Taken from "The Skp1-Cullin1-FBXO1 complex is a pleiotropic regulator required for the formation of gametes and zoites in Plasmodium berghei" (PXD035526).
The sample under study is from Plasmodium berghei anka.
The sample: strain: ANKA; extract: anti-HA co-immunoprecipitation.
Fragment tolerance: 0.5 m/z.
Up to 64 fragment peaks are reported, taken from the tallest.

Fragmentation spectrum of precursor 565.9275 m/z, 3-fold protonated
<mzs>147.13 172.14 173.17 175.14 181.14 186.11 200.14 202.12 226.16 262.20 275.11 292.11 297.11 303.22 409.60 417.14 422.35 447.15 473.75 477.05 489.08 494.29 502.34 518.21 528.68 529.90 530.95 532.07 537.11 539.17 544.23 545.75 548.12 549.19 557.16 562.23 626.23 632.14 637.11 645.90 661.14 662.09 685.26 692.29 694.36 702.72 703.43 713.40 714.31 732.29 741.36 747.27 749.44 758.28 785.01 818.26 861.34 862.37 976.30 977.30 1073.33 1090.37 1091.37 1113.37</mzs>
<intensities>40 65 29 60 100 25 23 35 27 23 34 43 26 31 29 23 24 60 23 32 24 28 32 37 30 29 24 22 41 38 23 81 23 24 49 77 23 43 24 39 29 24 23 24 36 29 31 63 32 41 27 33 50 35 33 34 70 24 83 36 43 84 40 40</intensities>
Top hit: YQNSINN(+0.98)NDNTNKR
Estimated confidence: 60%
Not ruled out: YQNSINNN(+0.98)DNTNKR (prob. 35%)
Neutral mass: 1694.761 Da
Interpreted peaks for the first candidate:
ion	m/z
y1	175.14
y2	303.22
y3	417.14
y4	518.21
y5	632.14
y6	747.27
y7	861.34
y8	976.30
y8++	489.08
y9	1090.37
y9++	545.75
y11++	645.90
y12++	702.72
b2	292.11
y7-H2O++	422.35
a6	692.29
y7 iso1	862.37
y8 iso1	977.30
y9 iso1	1091.37